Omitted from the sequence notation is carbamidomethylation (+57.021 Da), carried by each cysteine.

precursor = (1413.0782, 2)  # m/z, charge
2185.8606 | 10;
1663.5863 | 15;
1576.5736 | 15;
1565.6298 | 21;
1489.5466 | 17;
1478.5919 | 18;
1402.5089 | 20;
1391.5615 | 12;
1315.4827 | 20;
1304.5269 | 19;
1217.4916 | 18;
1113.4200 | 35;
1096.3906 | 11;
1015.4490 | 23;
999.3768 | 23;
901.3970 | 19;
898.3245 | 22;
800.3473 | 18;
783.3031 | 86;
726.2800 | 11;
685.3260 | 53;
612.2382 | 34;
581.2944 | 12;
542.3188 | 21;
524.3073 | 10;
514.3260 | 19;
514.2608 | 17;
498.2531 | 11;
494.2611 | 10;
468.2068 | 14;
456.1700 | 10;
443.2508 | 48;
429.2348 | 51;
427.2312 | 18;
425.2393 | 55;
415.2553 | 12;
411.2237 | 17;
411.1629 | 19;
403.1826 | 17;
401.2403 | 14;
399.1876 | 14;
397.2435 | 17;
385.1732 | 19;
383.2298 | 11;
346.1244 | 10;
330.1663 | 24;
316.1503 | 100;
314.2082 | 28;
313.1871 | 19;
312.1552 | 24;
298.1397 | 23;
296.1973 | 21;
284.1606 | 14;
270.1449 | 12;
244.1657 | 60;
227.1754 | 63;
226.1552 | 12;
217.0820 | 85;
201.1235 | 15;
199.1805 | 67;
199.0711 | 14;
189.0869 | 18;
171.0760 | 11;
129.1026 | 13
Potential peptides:
- LISEVSTSSEESSSSSDNTDGNSNS(ph)PK	99%
PTMs: phosphorylation on S25 | Elemental formula: C106H174N31O57P | Calculated monoisotopic mass: 2824.1407 Da | Share of listed intensity explained: 88% | Bonds covered: 16 of 26 | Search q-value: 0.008 | Observed mass: 2824.142 Da
Assigned peaks: {"129.1026": "y1-H2O", "171.0760": "int(ST-H2O)", "189.0869": "int(ST)", "199.0711": "int(SE-H2O)", "199.1805": "a2", "201.1235": "int(IS)", "217.0820": "int(SE)", "226.1552": "y2-H2O", "227.1754": "b2", "244.1657": "y2", "296.1973": "b3-H2O", "298.1397": "int(SEV-H2O)", "312.1552": "int(ISE-H2O)", "313.1871": "y3-H3PO4", "314.2082": "b3", "316.1503": "int(SEV)", "330.1663": "int(ISE)", "346.1244": "int(SEE)", "403.1826": "int(SEVS)", "411.1629": "y3", "415.2553": "a4", "425.2393": "b4-H2O", "427.2312": "y4-H3PO4", "429.2348": "int(ISEV)", "443.2508": "b4", "514.2608": "y5-H3PO4", "514.3260": "a5", "524.3073": "b5-H2O", "542.3188": "b5", "612.2382": "y5", "685.3260": "y7-H3PO4", "726.2800": "y6", "783.3031": "y7", "800.3473": "y8-H3PO4", "898.3245": "y8", "901.3970": "y9-H3PO4", "999.3768": "y9", "1015.4490": "y10-H3PO4", "1096.3906": "y10-NH3", "1113.4200": "y10", "1217.4916": "y12-H3PO4", "1304.5269": "y13-H3PO4", "1315.4827": "y12", "1391.5615": "y14-H3PO4", "1402.5089": "y13", "1478.5919": "y15-H3PO4", "1489.5466": "y14", "1565.6298": "y16-H3PO4", "1576.5736": "y15", "2185.8606": "y22-H3PO4"}

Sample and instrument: The study's record names Spodoptera frugiperda and Trichoplusia ni. Sample details: strain: Sf21; material: cells; extract: tryptic peptides, high pH reversed-phase prefractionated; method: MaxQuant Andromeda peak list, HCD FTMS. Cleaved with trypsin. Note that fragments of known charge are reported as if singly charged.